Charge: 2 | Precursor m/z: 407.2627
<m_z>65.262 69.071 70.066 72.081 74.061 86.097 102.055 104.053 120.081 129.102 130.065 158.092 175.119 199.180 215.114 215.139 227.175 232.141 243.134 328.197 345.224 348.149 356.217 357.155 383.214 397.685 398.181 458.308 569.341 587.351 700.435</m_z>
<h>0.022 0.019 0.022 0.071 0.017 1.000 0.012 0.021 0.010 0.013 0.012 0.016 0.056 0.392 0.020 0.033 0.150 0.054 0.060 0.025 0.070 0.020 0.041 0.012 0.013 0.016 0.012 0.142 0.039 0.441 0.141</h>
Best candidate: ILEIIGR (99%)
Mods: none | Error: -1.4 ppm | Share of listed intensity explained: 91% | Protein's organism: Paracoccus denitrificans | Measured neutral mass: 812.511 Da
Peak labels: 86.097: L/I immonium | 102.055: E immonium | 158.092: y1-NH3 | 175.119: y1 | 199.180: a2 | 215.114: y2-NH3 | 215.139: internal LE-CO | 227.175: b2 | 232.141: y2 | 243.134: internal LE | 328.197: y3-NH3 | 345.224: y3 | 356.217: b3 | 458.308: y4 | 569.341: y5-H2O | 587.351: y5 | 700.435: y6

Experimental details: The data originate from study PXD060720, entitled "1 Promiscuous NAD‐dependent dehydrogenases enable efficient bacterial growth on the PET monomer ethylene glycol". Source organism: Paracoccus denitrificans SD1. Sample conditions: material: cells. Digestion protease: trypsin. Precursors were fragmented using HCD; instrument: Orbitrap Exploris 480.